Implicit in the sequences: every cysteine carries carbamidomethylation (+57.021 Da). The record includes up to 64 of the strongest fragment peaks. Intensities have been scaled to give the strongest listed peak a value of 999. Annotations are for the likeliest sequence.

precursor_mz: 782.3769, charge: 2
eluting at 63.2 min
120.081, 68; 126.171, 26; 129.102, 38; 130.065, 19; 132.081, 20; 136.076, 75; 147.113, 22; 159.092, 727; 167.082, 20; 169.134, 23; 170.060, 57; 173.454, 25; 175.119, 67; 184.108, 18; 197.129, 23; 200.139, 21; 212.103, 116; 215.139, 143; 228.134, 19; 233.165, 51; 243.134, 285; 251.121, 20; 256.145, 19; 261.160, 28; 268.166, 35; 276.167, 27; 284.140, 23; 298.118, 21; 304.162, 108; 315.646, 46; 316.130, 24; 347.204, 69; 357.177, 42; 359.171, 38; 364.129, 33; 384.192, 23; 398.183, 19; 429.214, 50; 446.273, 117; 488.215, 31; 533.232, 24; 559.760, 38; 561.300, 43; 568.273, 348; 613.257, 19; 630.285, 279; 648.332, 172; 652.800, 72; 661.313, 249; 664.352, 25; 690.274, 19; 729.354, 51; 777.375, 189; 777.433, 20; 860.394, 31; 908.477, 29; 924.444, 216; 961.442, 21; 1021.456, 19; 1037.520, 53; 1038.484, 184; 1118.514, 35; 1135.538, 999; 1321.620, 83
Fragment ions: 175.119 -> y1 +R, 276.167 -> y2 +T, 347.204 -> y3 +A, 446.273 -> y4 +V, 561.300 -> y5 +D, 648.332 -> y6 +S, 777.375 -> y7 +E, 924.444 -> y8 +F, 1038.484 -> y9 +N, 1135.538 -> y10 +P, 568.273 -> y10 2+, 1321.620 -> y11 +W, 661.313 -> y11 2+, 243.134 -> b2 +IE, 429.214 -> b3 +W, 1021.456 -> y9-NH3, 1118.514 -> y10-NH3, 559.760 -> y10-NH3 2+, 652.800 -> y11-NH3 2+, 215.139 -> a2, 184.108 -> int(PN-CO), 212.103 -> int(PN), 256.145 -> int(WP-CO), 284.140 -> int(WP), 298.118 -> int(EW-H2O), 316.130 -> int(EW), 359.171 -> int(PNF), 398.183 -> int(WPN), 488.215 -> int(PNFE), 690.274 -> int(PNFESD), 120.081 -> imm(F), 159.092 -> imm(W)
Peptide: IEWPNFESDVATR (confidence 0.99)
Molecular formula: C70H102N18O23
Calculated monoisotopic mass: 1562.7365 Da
Precursor error: +1.7 ppm
Cleavages seen: 11 of 12
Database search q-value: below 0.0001
Measured neutral mass: 1562.739 Da
Order taken from the database: I1-E2

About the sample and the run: Species listed for the study: Sulfurospirillum multivorans and Sulfurospirillum cavolei NBRC 109482. Experimental condition: material: cells; extract: crude extract, short SDS gel cleanup. Peptides were generated by digestion with trypsin. The instrument in this experiment was Orbitrap Fusion; ions were fragmented by HCD.